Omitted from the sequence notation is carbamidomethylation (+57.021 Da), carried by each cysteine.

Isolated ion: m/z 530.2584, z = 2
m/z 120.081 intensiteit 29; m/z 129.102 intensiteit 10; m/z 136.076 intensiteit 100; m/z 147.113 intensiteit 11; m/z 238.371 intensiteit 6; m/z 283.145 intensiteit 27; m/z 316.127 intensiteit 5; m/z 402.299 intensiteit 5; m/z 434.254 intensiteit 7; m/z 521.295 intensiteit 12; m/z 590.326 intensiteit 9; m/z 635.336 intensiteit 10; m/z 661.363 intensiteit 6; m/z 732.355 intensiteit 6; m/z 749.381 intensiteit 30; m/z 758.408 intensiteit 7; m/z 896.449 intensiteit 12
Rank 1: YFNNSSSIK
Conf.: very strong
Modifications: none | Explained intensity: 86% | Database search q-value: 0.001
Marked peaks: 120.081 is imm. F, 129.102 is y1-H2O, 136.076 is imm. Y, 147.113 is y1, 283.145 is a2, 316.127 is int. NNS, 521.295 is y5, 635.336 is y6, 732.355 is y7-NH3, 749.381 is y7, 896.449 is y8

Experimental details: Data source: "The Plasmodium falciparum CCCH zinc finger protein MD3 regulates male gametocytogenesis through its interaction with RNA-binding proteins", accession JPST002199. The sample: organism: Plasmodium falciparum. The protein sample was treated with trypsin for digestion. Fragmentation was carried out by HCD.